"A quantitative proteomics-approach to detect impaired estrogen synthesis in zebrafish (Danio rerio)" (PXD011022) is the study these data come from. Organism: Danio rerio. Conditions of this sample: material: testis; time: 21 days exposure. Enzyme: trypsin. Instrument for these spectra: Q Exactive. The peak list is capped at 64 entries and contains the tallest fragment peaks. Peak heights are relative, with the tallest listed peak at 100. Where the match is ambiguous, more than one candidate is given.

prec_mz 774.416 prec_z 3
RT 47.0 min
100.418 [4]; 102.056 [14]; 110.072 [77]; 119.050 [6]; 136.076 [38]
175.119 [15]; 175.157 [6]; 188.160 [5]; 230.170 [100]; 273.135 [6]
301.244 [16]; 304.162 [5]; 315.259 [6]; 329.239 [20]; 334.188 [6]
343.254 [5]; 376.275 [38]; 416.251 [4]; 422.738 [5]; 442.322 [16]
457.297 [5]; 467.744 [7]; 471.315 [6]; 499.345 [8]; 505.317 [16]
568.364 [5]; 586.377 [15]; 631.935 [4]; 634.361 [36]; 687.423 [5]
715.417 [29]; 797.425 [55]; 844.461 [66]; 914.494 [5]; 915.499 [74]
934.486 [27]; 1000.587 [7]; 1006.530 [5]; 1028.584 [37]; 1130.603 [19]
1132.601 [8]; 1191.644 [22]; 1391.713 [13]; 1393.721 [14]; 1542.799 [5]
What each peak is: 376.275: y1, 505.317: y2, 634.361: y3, 797.425: y4, 934.486: y5, 467.744: y5++, 1130.603: y7, 329.239: b1, 442.322: b2, 499.345: b3, 586.377: b4, 715.417: b5, 844.461: b6, 915.499: b7, 1028.584: b8, 1191.644: b9, 568.364: b4-H2O, 301.244: a1, 687.423: a5, 1000.587: a8, 334.188: int. PVH, 102.056: immonium E, 110.072: immonium H, 136.076: immonium Y, 230.170: intact tag
What it could be: {"[+229.1629]-VLGSEEALYPVHYEEK[+229.1629]": "confident"}
Formula: C101[13C]8H167N21[15N]2O32
Calculated monoisotopic mass: 2320.2357 Da
Intensity explained: 85%
Bonds covered: 14 of 15
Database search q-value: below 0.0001
Protein: Amine oxidase [flavin-containing] (mao, Q6NSN2)
Protein positions: 372-387
Species: Danio rerio
Order not fixed by the main ion series: P10-V11